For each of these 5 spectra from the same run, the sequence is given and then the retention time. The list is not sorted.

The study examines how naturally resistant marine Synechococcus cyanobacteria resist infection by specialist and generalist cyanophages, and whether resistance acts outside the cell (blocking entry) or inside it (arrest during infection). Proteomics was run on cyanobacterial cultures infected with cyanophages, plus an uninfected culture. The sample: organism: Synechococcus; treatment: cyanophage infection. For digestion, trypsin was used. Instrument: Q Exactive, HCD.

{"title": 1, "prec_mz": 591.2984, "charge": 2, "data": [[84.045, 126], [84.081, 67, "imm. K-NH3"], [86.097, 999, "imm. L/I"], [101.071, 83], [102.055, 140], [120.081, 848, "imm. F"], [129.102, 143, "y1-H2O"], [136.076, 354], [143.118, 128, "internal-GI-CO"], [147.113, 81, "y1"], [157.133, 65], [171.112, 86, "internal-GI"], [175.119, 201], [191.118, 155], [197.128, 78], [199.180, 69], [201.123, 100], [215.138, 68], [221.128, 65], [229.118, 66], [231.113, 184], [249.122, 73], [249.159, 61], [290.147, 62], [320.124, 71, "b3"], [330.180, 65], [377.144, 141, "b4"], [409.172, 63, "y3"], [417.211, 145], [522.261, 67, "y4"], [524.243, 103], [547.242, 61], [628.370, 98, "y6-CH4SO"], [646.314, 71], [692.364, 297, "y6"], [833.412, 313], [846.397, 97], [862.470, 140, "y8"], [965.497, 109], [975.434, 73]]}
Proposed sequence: N[+0.9840]GFGIGILM[+15.9949]DK
Chance of being right: 98%
Eluted at 165.6 min

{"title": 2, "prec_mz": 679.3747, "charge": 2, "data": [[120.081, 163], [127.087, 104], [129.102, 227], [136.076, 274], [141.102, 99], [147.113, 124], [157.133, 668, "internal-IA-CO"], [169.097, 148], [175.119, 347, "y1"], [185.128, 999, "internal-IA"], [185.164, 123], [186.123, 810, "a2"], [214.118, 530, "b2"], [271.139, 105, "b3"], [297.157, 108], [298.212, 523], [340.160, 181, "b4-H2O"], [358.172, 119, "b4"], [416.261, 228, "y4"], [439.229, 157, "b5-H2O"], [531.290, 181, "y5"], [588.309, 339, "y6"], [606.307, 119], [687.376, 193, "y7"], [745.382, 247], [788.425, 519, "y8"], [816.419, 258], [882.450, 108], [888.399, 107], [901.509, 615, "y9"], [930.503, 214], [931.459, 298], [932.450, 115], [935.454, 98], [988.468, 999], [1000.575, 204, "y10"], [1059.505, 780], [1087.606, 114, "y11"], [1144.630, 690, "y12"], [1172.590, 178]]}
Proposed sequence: NVGSVLTVGDGIAR
Chance of being right: 99%
Eluted at 132.2 min

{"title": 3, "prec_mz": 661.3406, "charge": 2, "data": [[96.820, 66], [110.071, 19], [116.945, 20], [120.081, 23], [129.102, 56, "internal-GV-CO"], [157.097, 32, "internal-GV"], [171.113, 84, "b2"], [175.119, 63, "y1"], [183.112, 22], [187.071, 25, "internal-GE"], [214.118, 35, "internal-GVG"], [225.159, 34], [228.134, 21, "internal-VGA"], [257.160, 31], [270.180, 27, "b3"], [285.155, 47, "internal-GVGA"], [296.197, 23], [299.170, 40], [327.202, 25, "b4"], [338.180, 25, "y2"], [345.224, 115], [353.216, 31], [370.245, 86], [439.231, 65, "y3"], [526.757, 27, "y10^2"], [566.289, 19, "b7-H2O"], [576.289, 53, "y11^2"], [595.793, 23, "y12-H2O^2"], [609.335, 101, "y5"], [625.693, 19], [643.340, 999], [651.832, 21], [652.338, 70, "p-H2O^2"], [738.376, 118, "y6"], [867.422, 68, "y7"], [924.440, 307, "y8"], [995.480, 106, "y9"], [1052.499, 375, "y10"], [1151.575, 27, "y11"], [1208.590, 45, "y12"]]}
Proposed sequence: LGVGAGEQ[+0.9840]GLTYR
Chance of being right: 99%
Eluted at 110.5 min

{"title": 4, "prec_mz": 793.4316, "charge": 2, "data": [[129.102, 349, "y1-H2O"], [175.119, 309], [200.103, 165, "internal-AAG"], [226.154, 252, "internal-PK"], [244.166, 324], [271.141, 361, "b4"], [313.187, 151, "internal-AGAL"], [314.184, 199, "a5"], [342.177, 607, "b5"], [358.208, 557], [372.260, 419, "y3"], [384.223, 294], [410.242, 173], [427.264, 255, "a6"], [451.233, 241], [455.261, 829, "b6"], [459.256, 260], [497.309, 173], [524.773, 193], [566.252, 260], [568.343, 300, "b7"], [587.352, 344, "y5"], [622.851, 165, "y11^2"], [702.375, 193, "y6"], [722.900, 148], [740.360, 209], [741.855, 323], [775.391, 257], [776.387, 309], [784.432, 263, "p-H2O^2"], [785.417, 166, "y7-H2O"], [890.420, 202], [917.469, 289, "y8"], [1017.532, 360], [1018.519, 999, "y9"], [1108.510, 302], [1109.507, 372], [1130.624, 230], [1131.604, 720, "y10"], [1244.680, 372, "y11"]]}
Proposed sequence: AAAGALITNTN[+0.9840]SQPKK
Chance of being right: 90%
Eluted at 60.5 min

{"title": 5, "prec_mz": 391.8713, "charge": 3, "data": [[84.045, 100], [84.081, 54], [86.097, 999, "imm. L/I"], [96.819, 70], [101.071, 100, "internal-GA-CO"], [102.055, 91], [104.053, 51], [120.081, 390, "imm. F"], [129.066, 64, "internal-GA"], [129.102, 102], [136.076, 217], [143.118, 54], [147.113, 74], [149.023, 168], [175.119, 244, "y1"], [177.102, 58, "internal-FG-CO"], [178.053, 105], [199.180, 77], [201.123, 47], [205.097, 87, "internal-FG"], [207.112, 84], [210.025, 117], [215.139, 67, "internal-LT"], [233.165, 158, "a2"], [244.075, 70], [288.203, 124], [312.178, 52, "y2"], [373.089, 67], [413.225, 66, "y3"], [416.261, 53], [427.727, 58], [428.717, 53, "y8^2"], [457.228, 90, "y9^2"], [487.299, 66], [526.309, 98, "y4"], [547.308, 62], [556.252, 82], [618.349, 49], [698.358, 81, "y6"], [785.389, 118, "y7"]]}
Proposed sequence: IFGASGDLTHR
Chance of being right: 99%
Eluted at 86.4 min